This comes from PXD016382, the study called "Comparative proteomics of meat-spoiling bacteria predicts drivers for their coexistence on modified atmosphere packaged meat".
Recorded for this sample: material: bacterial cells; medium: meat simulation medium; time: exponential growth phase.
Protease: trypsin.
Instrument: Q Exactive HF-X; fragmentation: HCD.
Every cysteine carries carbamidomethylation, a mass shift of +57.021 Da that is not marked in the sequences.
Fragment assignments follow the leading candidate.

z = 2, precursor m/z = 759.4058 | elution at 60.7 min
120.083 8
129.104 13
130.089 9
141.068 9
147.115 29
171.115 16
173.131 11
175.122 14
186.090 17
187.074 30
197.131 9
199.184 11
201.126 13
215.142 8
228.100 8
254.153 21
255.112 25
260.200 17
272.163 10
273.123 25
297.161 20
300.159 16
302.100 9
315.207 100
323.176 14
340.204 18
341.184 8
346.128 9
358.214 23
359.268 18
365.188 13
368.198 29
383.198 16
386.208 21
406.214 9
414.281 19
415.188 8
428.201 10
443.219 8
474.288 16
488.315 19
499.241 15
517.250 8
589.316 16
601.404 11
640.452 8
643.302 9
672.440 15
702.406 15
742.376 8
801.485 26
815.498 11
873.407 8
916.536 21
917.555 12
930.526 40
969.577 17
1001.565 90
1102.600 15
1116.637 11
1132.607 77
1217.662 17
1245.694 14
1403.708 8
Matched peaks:
* 147.115 = y1
* 260.200 = y2
* 359.268 = y3
* 488.315 = y4
* 601.404 = y5
* 672.440 = y6
* 801.485 = y7
* 930.526 = y8
* 1001.565 = y9
* 1132.607 = y10
* 1245.694 = y11
* 186.090 = b3
* 273.123 = b4
* 386.208 = b5
* 517.250 = b6
* 129.104 = y1-H2O
* 130.089 = y1-NH3
* 255.112 = b4-H2O
* 368.198 = b5-H2O
* 499.241 = b6-H2O
* 358.214 = a5
* 173.131 = internal SL-CO
* 201.126 = internal SL
* 254.153 = internal ASL-H2O
* 272.163 = internal ASL
* 443.219 = internal EEAL
ID: GGASLMAEEALEVLK (prob. 0.99)
Modified residues: none | Intensity explained: 51% | Taxon: Brochothrix thermosphacta | Measured neutral mass: 1516.797 Da
Probable second peptide in the scan: IGEDGETLIDWIR, charge 2, m/z 758.90; its peaks: b2 171.115, y1 175.122, b3 300.159, b4 415.188, y3 474.288, y4 589.316, y5 702.406, y7 916.536, y9 1102.600, y12 1403.708